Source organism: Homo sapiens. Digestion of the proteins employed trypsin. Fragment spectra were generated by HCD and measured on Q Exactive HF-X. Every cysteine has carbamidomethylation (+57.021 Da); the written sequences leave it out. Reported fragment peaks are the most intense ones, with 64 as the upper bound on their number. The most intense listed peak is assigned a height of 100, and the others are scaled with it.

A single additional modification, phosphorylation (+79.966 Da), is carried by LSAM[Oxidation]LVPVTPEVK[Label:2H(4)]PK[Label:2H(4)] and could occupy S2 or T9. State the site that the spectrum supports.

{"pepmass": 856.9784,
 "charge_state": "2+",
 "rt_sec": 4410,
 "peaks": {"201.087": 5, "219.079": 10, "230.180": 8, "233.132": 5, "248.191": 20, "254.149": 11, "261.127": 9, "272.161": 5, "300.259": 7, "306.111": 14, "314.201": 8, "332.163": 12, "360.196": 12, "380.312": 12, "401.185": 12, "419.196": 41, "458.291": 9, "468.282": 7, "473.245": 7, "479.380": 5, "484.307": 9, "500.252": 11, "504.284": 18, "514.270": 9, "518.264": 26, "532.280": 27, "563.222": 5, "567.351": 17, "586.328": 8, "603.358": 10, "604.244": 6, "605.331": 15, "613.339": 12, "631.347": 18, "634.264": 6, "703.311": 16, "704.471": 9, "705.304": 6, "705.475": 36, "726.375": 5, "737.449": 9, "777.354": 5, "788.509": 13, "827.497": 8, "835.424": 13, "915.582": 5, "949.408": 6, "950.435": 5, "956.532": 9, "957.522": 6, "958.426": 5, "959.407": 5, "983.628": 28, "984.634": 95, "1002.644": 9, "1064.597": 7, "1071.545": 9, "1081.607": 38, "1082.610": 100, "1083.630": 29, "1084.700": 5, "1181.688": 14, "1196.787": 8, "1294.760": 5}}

The modification must be on T9, not on S2, to fit b4 at 419.196, b5 at 532.280 and y9 at 1082.610. The modification lies on T9, hence LSAM[Oxidation]LVPVT[Phospho]PEVK[Label:2H(4)]PK[Label:2H(4)].

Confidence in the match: 0.99
Matched peaks:
ion	m/z
int AM[Oxidation]	219.079
y2-H2O	230.180
int M[Oxidation]L-CO	233.132
y2	248.191
b3-H2O	254.149
int M[Oxidation]L	261.127
b3	272.161
int SAM[Oxidation]	306.111
int AM[Oxidation]L	332.163
int M[Oxidation]LV	360.196
y3	380.312
b4-H2O	401.185
b4	419.196
int PEVK[Label:2H(4)]	458.291
b5-CH4SO	468.282
y4	479.380
a5	504.284
b5-H2O	514.270
b5	532.280
b6-CH4SO	567.351
a6	603.358
b6-H2O	613.339
b6	631.347
int PVT[Phospho]PEV	703.311
y6	705.475
y7-H3PO4	788.509
y9-H3PO4	984.634
y9-H2O	1064.597
y9	1082.610
y10	1181.688
y11-H3PO4	1196.787
y11	1294.760